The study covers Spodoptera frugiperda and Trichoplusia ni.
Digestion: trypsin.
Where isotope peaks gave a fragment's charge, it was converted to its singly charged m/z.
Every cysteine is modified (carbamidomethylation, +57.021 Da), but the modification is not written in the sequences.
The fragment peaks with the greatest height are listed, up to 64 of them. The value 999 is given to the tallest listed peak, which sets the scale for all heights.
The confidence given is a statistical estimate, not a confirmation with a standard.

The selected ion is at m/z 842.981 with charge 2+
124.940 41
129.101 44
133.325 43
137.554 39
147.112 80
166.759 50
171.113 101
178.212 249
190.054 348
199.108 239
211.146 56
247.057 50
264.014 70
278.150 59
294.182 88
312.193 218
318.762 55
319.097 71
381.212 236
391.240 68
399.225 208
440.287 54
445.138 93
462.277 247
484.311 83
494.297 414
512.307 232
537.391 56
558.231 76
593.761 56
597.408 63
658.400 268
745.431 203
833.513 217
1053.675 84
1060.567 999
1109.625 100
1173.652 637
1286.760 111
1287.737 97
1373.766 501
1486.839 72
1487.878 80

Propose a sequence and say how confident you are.
#1 TPLSLISEVSPVALMK | 99%

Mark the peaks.
1060.567 [y_10] | 1173.652 [y_11] | 1373.766 [y_13] | 494.297 [b_5-H2O] | 658.400 [y_6] | 462.277 [y_4] | 199.108 [b_2] | 381.212 [b_4-H2O] | 512.307 [b_5] | 312.193 [b_3] | 399.225 [b_4] | 745.431 [y_7] | 1286.760 [y_12] | 171.113 [a_2] | 294.182 [b_3-H2O] | 484.311 [a_5] | 147.112 [y_1] | 1486.839 [y_14] | 391.240 [y_3] | 278.150 [y_2] | 211.146 [internal PL] | 129.101 [y_1-H2O]

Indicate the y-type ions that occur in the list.
y1, y2, y3, y4, y6, y7, y10, y11, y12, y13 and y14.